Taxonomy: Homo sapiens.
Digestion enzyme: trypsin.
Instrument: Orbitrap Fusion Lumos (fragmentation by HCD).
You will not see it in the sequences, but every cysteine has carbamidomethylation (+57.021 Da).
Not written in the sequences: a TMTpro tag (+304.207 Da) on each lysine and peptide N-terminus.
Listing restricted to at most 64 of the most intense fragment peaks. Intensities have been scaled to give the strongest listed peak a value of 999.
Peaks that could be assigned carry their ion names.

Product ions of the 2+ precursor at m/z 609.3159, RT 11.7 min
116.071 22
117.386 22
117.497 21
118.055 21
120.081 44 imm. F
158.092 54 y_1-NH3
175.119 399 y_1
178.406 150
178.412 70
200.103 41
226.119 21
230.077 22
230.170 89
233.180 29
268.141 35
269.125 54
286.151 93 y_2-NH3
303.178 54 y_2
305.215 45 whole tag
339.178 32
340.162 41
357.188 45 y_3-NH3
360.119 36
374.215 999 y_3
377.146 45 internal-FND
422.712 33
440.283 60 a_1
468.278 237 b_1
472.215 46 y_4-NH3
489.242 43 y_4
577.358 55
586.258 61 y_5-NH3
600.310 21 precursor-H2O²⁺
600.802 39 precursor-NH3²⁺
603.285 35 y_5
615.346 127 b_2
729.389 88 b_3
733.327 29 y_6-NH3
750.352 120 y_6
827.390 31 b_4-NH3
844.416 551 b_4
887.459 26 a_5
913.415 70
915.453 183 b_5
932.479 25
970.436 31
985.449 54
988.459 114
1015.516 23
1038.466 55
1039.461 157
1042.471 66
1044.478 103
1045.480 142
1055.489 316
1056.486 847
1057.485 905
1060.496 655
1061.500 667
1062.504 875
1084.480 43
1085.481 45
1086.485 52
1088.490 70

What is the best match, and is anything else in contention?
{"YFNDAQR": "99%"}